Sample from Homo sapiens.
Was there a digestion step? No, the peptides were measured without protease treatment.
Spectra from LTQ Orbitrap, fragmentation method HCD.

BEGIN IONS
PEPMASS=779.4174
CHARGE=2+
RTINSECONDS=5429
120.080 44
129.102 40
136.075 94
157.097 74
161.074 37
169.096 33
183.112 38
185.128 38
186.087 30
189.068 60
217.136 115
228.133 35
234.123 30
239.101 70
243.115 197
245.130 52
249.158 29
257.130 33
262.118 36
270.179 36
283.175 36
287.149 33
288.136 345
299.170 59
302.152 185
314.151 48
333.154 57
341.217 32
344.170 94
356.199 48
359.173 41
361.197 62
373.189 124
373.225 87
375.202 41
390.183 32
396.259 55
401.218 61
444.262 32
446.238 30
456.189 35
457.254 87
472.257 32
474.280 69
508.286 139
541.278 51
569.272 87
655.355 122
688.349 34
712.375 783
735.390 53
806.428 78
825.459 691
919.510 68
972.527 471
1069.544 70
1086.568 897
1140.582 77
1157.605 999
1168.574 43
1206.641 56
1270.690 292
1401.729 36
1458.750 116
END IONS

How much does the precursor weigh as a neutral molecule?
The m/z less the proton mass (1.00728), all multiplied by 2, is 1556.820 Da.

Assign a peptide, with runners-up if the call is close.
  VGMLANFLGFRIYG, 99%

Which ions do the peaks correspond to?
m/z 120.08: F immonium
m/z 129.10: a2
m/z 136.08: Y immonium
m/z 157.10: b2
m/z 161.07: int(GM-CO)
m/z 185.13: int(LA)
m/z 186.09: int(AN)
m/z 189.07: int(GM)
m/z 217.14: int(ML-CO)
m/z 234.12: int(NF-CO)
m/z 239.10: y2
m/z 245.13: int(ML)
m/z 262.12: int(NF)
m/z 288.14: b3
m/z 299.17: int(LAN)
m/z 302.15: int(GML)
m/z 333.15: int(ANF)
m/z 361.20: int(GFR)
m/z 373.19: int(GMLA)
m/z 373.23: a4
m/z 375.20: int(NFL)
m/z 401.22: b4
m/z 444.26: a5
m/z 446.24: int(LANF)
m/z 472.26: b5
m/z 474.28: int(LGFR)
m/z 508.29: y4
m/z 569.27: b6-NH3
m/z 655.36: y5
m/z 712.38: y6
m/z 825.46: y7
m/z 972.53: y8
m/z 1069.54: y9-NH3
m/z 1086.57: y9
m/z 1140.58: y10-NH3
m/z 1157.61: y10
m/z 1206.64: b11
m/z 1270.69: y11
m/z 1401.73: y12
m/z 1458.75: y13

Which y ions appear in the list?
y2, y4, y5, y6, y7, y8, y9, y10, y11, y12 and y13.

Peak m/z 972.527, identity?
The m/z 972.527 peak is y8, meaning the last 8 residues (FLGFRIYG), charge 1+.

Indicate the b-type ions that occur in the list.
b2, b3, b4, b5 and b11.

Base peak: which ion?
For m/z 1157.605, the assignment is y10: the last 10 residues (ANFLGFRIYG), charge 1+.